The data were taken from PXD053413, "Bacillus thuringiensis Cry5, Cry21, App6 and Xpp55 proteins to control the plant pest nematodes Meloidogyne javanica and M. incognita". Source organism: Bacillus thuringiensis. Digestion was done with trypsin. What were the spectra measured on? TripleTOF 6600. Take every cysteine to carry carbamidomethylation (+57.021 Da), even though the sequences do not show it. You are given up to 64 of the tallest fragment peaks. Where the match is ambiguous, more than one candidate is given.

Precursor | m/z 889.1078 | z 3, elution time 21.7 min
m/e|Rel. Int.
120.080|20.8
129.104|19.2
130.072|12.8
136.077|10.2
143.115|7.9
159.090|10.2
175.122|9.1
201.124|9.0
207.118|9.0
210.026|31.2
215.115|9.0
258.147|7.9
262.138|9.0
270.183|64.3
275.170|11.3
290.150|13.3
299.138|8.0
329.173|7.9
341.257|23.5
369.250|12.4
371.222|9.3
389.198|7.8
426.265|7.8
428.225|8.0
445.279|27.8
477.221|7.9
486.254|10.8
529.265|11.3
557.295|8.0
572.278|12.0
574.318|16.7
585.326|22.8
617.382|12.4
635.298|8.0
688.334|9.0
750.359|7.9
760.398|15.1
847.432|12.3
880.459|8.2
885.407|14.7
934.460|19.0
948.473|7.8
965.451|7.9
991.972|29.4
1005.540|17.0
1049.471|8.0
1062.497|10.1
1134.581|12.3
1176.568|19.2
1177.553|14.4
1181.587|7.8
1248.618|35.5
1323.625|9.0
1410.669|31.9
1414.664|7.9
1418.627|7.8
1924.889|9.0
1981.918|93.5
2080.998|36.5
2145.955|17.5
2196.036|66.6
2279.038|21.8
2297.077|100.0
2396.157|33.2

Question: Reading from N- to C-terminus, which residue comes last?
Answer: The residue is lysine (K).

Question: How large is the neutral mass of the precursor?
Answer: Take the m/z, subtract 1.00728, multiply what remains by 3, and you get 2664.302 Da.

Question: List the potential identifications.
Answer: VGLVTDVGGVDDKSFNQSSWEGLQK (confident)

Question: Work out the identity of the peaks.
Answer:
| m/z | ion |
|---|---|
| 120.080 | imm. F |
| 129.104 | a_2 |
| 159.090 | imm. W |
| 201.124 | internal-VT |
| 258.147 | y_2-NH3 |
| 270.183 | b_3 |
| 275.170 | y_2 |
| 341.257 | a_4 |
| 369.250 | b_4 |
| 371.222 | y_3-NH3 |
| 445.279 | y_4 |
| 557.295 | y_5-NH3 |
| 574.318 | y_5 |
| 585.326 | b_6 |
| 760.398 | y_6 |
| 847.432 | y_7 |
| 934.460 | y_8 |
| 1176.568 | y_10 |
| 1323.625 | y_11 |
| 1410.669 | y_12 |
| 1924.889 | y_17 |
| 1981.918 | y_18 |
| 2080.998 | y_19 |
| 2196.036 | y_20 |
| 2279.038 | y_21-H2O |
| 2297.077 | y_21 |
| 2396.157 | y_22 |

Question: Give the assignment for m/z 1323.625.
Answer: The identity of the m/z 1323.625 peak is y_11: the last 11 residues (FNQSSWEGLQK), charge 1+.

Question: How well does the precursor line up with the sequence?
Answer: theoretical_mz=889.1083; error=-0.6 ppm.

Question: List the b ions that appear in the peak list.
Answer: b3, b4 and b6.